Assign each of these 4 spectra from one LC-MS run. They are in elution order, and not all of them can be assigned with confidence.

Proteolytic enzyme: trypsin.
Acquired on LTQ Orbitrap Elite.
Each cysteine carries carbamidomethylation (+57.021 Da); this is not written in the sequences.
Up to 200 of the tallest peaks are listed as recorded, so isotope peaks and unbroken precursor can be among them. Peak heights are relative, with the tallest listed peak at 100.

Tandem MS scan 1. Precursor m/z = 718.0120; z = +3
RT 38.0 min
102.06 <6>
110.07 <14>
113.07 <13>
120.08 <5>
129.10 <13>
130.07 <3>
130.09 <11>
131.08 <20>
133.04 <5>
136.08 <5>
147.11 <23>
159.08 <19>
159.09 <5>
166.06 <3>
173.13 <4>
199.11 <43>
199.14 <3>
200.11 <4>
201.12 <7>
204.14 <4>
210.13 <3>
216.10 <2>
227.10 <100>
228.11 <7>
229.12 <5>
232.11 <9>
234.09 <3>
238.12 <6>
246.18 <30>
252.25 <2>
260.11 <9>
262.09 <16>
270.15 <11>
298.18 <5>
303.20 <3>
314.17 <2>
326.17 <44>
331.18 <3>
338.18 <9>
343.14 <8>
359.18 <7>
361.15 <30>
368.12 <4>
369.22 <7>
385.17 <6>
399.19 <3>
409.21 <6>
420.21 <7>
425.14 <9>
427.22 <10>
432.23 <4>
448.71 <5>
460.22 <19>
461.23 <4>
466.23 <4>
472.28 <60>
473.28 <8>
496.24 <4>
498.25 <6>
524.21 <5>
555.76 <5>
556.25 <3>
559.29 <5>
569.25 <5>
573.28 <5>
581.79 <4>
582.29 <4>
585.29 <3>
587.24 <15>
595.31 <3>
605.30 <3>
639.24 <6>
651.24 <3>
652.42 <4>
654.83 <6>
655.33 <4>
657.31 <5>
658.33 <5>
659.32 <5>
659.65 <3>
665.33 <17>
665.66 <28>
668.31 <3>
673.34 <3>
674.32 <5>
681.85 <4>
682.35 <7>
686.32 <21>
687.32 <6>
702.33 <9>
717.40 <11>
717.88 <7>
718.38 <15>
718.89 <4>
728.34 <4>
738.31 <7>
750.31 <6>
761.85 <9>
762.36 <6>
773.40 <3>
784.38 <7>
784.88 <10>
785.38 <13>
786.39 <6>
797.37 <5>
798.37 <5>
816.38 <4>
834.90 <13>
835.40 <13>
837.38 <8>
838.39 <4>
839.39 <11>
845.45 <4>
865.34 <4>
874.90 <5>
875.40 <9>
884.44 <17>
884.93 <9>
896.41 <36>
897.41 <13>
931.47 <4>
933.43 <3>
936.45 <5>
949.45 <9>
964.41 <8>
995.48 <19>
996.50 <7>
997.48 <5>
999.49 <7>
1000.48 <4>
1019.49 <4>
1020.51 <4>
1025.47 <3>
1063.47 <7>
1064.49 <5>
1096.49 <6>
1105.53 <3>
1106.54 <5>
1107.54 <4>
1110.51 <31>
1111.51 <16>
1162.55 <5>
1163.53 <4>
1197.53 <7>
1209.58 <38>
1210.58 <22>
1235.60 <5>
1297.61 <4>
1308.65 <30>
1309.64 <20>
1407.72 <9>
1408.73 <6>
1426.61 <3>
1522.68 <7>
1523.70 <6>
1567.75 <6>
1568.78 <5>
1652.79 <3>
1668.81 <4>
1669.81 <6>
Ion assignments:
ion	m/z
immonium E	102.06
immonium H	110.07
y1-H2O	129.10
y1-NH3	130.09
a2	131.08
immonium C(cam)	133.04
y1	147.11
b2	159.08
b3-H2O	238.12
y2	246.18
internal-VVD	314.17
internal-PEV	326.17
internal-VTC-H2O	343.14
internal-CVV	359.18
internal-VTC	361.15
internal-HDD	368.12
b4	385.17
y7^2	420.21
internal-TPEV	427.22
y8^2	448.71
internal-VTCV	460.22
internal-VTCV isotope	461.23
b5-H2O	466.23
y4	472.28
y4 isotope	473.28
y9^2	498.25
y10^2	555.76
b6	585.29
y11^2	605.30
y12^2	654.83
y12^2 isotope	655.33
y18^3	665.33
y18^3 isotope	665.66
internal-PEVTCV	686.32
internal-PEVTCV isotope	687.32
y6	702.33
y14^2	784.38
y14^2 isotope	784.88
y14^2 2nd isotope	785.38
y15^2	834.90
y15^2 isotope	835.40
y7	839.39
y16^2	884.44
y8	896.41
y8 isotope	897.41
y9	995.48
y18^2	997.48
y10	1110.51
y10 isotope	1111.51
y11	1209.58
y11 isotope	1210.58
y12	1308.65
y12 isotope	1309.64
y13	1407.72
y13 isotope	1408.73
y14	1567.75
y15	1668.81
y15 isotope	1669.81
Hits:
* GTPEVTCVVVDVGHDDPEVK (confident)
Modifications: only the fixed ones
Precursor mass error: -0.6 ppm
Cleavages seen: 15 of 19
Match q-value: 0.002
Specificity: one end was not made by the enzyme
Residues the ladder does not order: G1-T2, P3-E4, P17-E18

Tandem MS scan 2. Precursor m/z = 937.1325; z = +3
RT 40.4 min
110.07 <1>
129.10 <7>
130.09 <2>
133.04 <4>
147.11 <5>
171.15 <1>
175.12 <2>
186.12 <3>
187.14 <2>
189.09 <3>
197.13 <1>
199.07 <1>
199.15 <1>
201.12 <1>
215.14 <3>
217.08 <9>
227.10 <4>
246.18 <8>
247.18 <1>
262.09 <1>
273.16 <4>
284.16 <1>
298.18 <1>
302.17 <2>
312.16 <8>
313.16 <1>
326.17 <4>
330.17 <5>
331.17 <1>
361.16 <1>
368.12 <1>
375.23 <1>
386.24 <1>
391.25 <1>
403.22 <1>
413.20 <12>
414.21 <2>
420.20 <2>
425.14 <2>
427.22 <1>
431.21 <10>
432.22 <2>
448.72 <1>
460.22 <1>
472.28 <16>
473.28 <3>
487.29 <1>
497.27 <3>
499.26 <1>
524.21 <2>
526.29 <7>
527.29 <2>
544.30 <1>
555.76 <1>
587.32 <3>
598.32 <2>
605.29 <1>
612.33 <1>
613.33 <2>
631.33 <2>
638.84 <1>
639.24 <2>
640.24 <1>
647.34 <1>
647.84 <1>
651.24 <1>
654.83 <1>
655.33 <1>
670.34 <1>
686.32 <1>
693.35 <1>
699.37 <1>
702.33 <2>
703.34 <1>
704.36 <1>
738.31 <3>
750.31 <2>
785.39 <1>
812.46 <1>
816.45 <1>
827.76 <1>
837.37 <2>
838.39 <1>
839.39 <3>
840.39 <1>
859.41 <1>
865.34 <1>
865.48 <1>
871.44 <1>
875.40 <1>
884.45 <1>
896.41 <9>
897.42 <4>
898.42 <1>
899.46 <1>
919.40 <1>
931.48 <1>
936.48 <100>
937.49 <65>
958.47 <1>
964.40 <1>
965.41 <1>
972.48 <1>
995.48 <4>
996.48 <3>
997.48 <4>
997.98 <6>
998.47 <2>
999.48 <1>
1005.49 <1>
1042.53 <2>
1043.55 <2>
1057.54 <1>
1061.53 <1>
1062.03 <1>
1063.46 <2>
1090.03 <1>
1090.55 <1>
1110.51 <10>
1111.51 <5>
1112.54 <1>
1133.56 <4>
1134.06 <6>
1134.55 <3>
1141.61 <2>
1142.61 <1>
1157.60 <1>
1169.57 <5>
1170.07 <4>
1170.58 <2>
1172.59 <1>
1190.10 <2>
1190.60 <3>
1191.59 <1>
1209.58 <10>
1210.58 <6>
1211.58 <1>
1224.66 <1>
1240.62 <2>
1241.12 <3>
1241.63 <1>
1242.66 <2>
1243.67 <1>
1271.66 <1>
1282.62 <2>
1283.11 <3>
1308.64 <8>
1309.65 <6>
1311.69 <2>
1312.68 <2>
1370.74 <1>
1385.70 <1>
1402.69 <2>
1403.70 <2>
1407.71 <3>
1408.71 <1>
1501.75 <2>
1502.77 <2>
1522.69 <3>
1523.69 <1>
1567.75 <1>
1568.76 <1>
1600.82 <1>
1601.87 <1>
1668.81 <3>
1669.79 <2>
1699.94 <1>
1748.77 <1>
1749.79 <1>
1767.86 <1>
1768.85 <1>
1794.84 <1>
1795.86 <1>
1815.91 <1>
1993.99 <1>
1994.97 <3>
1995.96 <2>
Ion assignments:
ion	m/z
immonium H	110.07
y1-H2O	129.10
y1-NH3	130.09
immonium C(cam)	133.04
y1	147.11
internal-VV-CO	171.15
internal-GK	186.12
internal-TL-CO	187.14
a2	189.09
internal-TL-H2O	197.13
b2-H2O	199.07
internal-VV	199.15
internal-IS	201.12
internal-TL	215.14
b2	217.08
internal-PE	227.10
y2	246.18
y2 isotope	247.18
internal-TC	262.09
internal-SGK	273.16
a3	302.17
b3-H2O	312.16
b3-H2O isotope	313.16
internal-PEV	326.17
b3	330.17
b3 isotope	331.17
internal-VTC	361.16
internal-HDD	368.12
y3	375.23
internal-ISGK	386.24
a4	403.22
b4-H2O	413.20
b4-H2O isotope	414.21
y7^2	420.20
internal-GHDD	425.14
internal-PEVT	427.22
b4	431.21
b4 isotope	432.22
y8^2	448.72
internal-VTCV	460.22
y4	472.28
y4 isotope	473.28
b5-H2O	526.29
b5-H2O isotope	527.29
b5	544.30
y10^2	555.76
y11^2	605.29
b6-H2O	613.33
b6	631.33
y12^2	654.83
y12^2 isotope	655.33
b7-H2O	670.34
internal-PEVTCV	686.32
y6	702.33
y6 isotope	703.34
y13^2	704.36
b8	816.45
y7	839.39
y7 isotope	840.39
y8	896.41
y8 isotope	897.42
y8 2nd isotope	898.42
b17-NH3^2	899.46
y9	995.48
y9 isotope	996.48
y18^2	997.48
y18^2 isotope	997.98
y18^2 2nd isotope	998.47
b10	1042.53
y19^2	1061.53
y19^2 isotope	1062.03
y20^2	1090.03
y10	1110.51
y10 isotope	1111.51
y21^2	1133.56
y21^2 isotope	1134.06
b11	1141.61
b11 isotope	1142.61
b22^2	1169.57
b22^2 isotope	1170.07
b22^2 2nd isotope	1170.58
y22^2	1190.10
y22^2 isotope	1190.60
y11	1209.58
y11 isotope	1210.58
y11 2nd isotope	1211.58
b12-H2O	1224.66
y23^2	1240.62
y23^2 isotope	1241.12
y23^2 2nd isotope	1241.63
b12	1242.66
b12 isotope	1243.67
b24^2	1282.62
y12	1308.64
y12 isotope	1309.65
b13	1402.69
b13 isotope	1403.70
y13	1407.71
y13 isotope	1408.71
b14	1501.75
y14	1567.75
y14 isotope	1568.76
b15	1600.82
y15	1668.81
y16	1767.86
y18	1993.99
y18 isotope	1994.97
Hits:
* DTLTISGKPEVTCVVVDVGHDDPEVK (likely)

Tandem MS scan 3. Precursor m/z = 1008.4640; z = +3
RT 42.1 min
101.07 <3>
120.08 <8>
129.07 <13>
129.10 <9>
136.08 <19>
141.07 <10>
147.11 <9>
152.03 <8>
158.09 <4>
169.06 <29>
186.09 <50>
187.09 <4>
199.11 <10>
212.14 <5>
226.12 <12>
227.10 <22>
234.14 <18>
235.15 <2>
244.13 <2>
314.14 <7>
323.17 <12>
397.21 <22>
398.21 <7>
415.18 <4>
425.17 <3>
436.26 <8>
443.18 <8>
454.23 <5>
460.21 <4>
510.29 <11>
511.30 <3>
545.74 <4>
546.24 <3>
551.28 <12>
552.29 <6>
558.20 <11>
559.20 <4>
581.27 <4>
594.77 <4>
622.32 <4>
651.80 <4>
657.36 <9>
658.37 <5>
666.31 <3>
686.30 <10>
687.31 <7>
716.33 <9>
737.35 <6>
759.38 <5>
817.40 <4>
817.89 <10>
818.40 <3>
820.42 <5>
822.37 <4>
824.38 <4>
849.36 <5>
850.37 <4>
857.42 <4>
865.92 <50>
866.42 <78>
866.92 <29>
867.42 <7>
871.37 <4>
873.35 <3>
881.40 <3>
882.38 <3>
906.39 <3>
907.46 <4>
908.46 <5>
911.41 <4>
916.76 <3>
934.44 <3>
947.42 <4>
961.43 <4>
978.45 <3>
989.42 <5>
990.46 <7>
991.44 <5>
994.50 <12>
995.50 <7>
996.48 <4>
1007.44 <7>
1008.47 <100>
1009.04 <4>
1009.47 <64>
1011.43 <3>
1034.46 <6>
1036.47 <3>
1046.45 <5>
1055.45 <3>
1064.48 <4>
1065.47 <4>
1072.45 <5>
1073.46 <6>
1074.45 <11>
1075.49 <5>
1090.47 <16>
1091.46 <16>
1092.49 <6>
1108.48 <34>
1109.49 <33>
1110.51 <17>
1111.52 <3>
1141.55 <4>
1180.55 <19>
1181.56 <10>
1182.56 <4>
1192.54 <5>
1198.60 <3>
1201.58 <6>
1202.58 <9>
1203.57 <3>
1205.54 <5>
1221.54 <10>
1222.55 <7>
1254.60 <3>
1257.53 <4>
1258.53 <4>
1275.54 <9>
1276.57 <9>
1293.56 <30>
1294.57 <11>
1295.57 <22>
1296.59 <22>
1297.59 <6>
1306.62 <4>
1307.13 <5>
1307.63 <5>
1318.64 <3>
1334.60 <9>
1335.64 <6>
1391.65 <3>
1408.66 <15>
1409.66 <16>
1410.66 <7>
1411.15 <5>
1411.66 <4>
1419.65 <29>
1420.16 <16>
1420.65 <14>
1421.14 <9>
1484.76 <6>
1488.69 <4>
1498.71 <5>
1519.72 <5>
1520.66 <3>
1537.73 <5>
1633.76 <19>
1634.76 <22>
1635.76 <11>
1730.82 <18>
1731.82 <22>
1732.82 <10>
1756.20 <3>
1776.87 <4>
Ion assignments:
ion	m/z
immonium Q	101.07
immonium F	120.08
y1-H2O	129.10
immonium Y	136.08
y1	147.11
a2	158.09
b2-NH3	169.06
b2	186.09
b2 isotope	187.09
y3^2	199.11
internal-QP	226.12
internal-PE	227.10
y2	234.14
y2 isotope	235.15
internal-DK	244.13
internal-PES	314.14
internal-PPQ	323.17
y3	397.21
y3 isotope	398.21
internal-LDAD	415.18
internal-PPQL	436.26
internal-PESE	443.18
y7^2	454.23
internal-SEDK	460.21
y4	510.29
b10^2	546.24
internal-PPQLD	551.28
internal-PPQLD isotope	552.29
internal-PESED	558.20
internal-PPQLDA	622.32
y5	657.36
y5 isotope	658.37
internal-PESEDK	686.30
y14^2	817.40
y6	820.42
y15-NH3^2	857.42
y15^2	865.92
y15^2 isotope	866.42
y15^2 2nd isotope	866.92
y15^2 3rd isotope	867.42
b8	871.37
y7	907.46
y8	994.50
y8 isotope	995.50
precursor^3	1008.47
b9	1034.46
b10-H2O	1073.46
b10-NH3	1074.45
b10	1091.46
y9-NH3	1092.49
y10	1180.55
y10 isotope	1181.56
y10 2nd isotope	1182.56
b11	1192.54
y22-NH3^2	1254.60
b23^2	1257.53
b12-H2O	1275.54
b12	1293.56
b12 isotope	1294.57
y11	1295.57
y23^2	1306.62
y23^2 isotope	1307.13
y23^2 2nd isotope	1307.63
y12-NH3	1391.65
y12	1408.66
y12 isotope	1409.66
y12 2nd isotope	1410.66
y12 3rd isotope	1411.66
y25^2	1419.65
y25^2 isotope	1420.16
y25^2 2nd isotope	1420.65
y25^2 3rd isotope	1421.14
y13-NH3	1519.72
y14	1633.76
y14 isotope	1634.76
y14 2nd isotope	1635.76
y15	1730.82
y15 isotope	1731.82
y15 2nd isotope	1732.82
Hits:
* GQPESEDKYGTTPPQLDADSSYFLYSK (confident)
Modifications: none
Precursor mass error: -0.6 ppm
Cleavages seen: 19 of 26
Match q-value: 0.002
Specificity: one end was not made by the enzyme
Residues the ladder does not order: G1-Q2, P3-E4, S5-K8, P14-Q15, A18-D19

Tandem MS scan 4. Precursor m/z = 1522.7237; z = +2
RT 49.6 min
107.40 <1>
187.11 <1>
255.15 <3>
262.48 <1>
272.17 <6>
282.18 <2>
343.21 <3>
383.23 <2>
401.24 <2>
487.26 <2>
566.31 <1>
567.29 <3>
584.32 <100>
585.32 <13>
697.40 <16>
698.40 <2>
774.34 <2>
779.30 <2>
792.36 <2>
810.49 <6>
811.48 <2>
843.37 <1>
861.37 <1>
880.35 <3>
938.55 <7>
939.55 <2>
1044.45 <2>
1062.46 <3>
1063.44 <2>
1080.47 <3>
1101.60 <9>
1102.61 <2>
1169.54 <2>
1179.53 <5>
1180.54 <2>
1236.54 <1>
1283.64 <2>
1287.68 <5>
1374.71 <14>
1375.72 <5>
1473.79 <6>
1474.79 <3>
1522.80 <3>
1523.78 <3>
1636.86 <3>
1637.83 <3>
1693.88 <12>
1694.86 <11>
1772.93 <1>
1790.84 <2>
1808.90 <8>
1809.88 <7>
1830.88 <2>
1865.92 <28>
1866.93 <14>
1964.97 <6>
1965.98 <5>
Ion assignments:
ion	m/z
b2	187.11
y2-NH3	255.15
y2	272.17
b3-H2O	282.18
y3	343.21
b4-H2O	383.23
b4	401.24
y5	487.26
y6-H2O	566.31
y6-NH3	567.29
y6	584.32
y6 isotope	585.32
y7	697.40
y7 isotope	698.40
b8-H2O	774.34
b8	792.36
y8	810.49
b9-H2O	861.37
y9	938.55
y9 isotope	939.55
b11-H2O	1062.46
b11-NH3	1063.44
b11	1080.47
y10	1101.60
y10 isotope	1102.61
b12	1179.53
b12 isotope	1180.54
b13	1236.54
y11	1287.68
y12	1374.71
y12 isotope	1375.72
y13	1473.79
y13 isotope	1474.79
y14	1636.86
y15	1693.88
y16	1808.90
y17	1865.92
y17 isotope	1866.93
y18	1964.97
y18 isotope	1965.98
Hits:
* VSITCSGSSSNVGN[Deamidated]GYVSWYQLIPGSAPR (probable)
Modifications: deamidation on N14
Precursor mass error: -0.6 ppm
Cleavages seen: 19 of 28
Residues the ladder does not order: V1-S2, I3-T4, C5-S8, S9-N11, G25-S26, P28-R29